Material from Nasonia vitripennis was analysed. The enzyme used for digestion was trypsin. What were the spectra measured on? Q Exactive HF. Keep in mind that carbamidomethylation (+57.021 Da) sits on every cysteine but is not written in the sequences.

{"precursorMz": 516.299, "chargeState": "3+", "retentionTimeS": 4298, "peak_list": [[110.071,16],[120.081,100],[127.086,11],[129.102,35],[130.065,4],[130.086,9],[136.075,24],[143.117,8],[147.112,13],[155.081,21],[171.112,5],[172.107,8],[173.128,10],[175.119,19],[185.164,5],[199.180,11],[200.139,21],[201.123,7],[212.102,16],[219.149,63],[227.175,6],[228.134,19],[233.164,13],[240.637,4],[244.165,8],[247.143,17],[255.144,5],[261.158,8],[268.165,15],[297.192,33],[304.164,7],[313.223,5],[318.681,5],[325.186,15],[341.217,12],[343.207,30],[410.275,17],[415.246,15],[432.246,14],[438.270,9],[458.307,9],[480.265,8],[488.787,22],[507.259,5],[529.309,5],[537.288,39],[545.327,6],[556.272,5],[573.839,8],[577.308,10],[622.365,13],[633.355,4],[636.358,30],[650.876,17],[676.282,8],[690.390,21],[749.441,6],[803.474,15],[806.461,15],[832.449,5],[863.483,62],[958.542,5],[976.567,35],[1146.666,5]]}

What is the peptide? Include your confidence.
1. VFGPGLLGGIVGHPAR	0.99

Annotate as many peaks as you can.
110.071: H immonium
120.081: F immonium
127.086: internal GP-28
143.117: internal GL-28
155.081: internal GP
171.112: internal GL
172.107: y3^2+
175.119: y1
199.180: internal LL-28
212.102: internal GPG
219.149: a2
227.175: internal LL
240.637: y4^2+
247.143: b2
268.165: internal PGL
304.164: b3
318.681: y6^2+
325.186: internal GPGL
343.207: y3
415.246: y13^3+
432.246: y9^2+
438.270: internal PGLLG
480.265: y4
488.787: y10^2+
537.288: y5
545.327: y11^2+
573.839: y12^2+
622.365: y13^2+
636.358: y6
650.876: y14^2+
749.441: y7
806.461: y8
863.483: y9
976.567: y10
1146.666: y12
Looks chimeric with: NLILSAFPR/2 at m/z 515.81, with b2 228.134, b3 341.217, y5 577.308, y6 690.390, y7 803.474